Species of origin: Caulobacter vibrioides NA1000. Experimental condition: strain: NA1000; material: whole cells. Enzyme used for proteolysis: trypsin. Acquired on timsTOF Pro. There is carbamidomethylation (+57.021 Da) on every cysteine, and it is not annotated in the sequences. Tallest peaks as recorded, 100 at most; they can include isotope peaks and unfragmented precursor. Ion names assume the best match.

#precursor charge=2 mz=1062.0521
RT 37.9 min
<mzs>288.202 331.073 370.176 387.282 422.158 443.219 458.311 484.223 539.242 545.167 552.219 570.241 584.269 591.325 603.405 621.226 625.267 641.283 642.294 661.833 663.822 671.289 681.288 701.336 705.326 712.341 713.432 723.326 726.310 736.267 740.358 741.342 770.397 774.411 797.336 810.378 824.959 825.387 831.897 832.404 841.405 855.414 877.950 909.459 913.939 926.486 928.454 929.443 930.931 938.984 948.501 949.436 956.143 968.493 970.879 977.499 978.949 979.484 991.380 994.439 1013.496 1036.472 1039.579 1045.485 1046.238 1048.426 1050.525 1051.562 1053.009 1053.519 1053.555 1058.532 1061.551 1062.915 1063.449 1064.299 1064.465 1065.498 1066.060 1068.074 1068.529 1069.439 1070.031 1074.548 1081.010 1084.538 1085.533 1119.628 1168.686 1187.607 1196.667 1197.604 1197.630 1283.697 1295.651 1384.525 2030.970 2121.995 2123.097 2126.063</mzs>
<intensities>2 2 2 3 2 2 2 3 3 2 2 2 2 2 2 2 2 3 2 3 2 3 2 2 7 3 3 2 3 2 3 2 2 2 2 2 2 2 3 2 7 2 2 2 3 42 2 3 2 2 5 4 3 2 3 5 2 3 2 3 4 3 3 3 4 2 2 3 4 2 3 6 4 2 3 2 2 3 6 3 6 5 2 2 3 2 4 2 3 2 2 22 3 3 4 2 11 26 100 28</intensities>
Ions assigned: 288.202 [y(2)], 458.311 [y(4)], 584.269 [b(6)], 641.283 [b(7)], 723.326 [b(8)-17], 740.358 [b(8)], 841.405 [b(9)], 909.459 [y(9)-17], 926.486 [y(9)], 928.454 [b(10)], 968.493 [y(20)-17^2], 1039.579 [y(10)], 1053.555 [precursor-17^2], 1084.538 [b(12)], 1197.604 [b(13)], 2123.097 [precursor]
Matches: {"VASNPDGVTSGVIPGGPCAVLR": 0.90}
Mods: only the fixed ones; Elemental formula: C90H151N27O30S; Calculated monoisotopic mass: 2122.0841 Da; Explained intensity: 41%; Cleavages seen: 9 of 21; Measured neutral mass: 2122.090 Da; Stretches of unproven order: V1-D6, G11-V12, P14-C18, A19-V20, L21-R22